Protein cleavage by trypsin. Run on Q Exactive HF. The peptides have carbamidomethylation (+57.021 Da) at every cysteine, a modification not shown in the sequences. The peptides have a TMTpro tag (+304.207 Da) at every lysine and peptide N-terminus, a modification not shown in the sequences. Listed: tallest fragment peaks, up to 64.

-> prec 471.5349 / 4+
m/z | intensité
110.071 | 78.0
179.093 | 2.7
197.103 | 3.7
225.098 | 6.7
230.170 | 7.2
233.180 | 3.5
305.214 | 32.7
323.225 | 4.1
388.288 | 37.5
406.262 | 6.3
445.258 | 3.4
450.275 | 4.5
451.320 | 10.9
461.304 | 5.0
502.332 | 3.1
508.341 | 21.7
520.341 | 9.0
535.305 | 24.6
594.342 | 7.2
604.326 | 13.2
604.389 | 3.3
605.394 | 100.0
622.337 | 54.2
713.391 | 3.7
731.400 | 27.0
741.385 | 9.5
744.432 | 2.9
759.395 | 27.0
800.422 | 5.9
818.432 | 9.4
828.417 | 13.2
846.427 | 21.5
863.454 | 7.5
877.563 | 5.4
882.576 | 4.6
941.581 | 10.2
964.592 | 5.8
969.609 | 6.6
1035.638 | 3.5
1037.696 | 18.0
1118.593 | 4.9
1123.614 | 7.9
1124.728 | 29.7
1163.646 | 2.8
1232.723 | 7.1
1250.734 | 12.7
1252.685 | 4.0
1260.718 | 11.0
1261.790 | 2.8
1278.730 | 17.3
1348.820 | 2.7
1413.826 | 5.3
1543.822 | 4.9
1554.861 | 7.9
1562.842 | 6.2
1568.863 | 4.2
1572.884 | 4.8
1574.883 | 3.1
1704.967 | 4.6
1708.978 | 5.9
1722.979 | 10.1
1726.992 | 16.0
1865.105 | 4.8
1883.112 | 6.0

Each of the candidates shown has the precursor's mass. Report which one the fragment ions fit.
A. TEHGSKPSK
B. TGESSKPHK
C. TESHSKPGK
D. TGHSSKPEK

C, that is, TESHSKPGK. Series b and y, matched ions: 5 for A, 2 for B, 14 for C and 2 for D.

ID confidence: 99%
Interpreted peaks: 451.320 -> y1; 508.341 -> y2; 605.394 -> y3; 1037.696 -> y4; 1124.728 -> y5; 1261.790 -> y6; 1348.820 -> y7; 450.275 -> y7³⁺; 406.262 -> b1; 535.305 -> b2; 622.337 -> b3; 759.395 -> b4; 846.427 -> b5; 1278.730 -> b6; 604.326 -> b3-H2O; 741.385 -> b4-H2O; 828.417 -> b5-H2O; 1260.718 -> b6-H2O; 594.342 -> a3; 731.400 -> a4; 818.432 -> a5; 1250.734 -> a6; 1883.112 -> parent; 197.103 -> internal-SH-CO; 225.098 -> internal-SH; 502.332 -> internal-SK-H2O; 520.341 -> internal-SK; 744.432 -> internal-SHSK; 110.071 -> imm H; 305.214 -> whole tag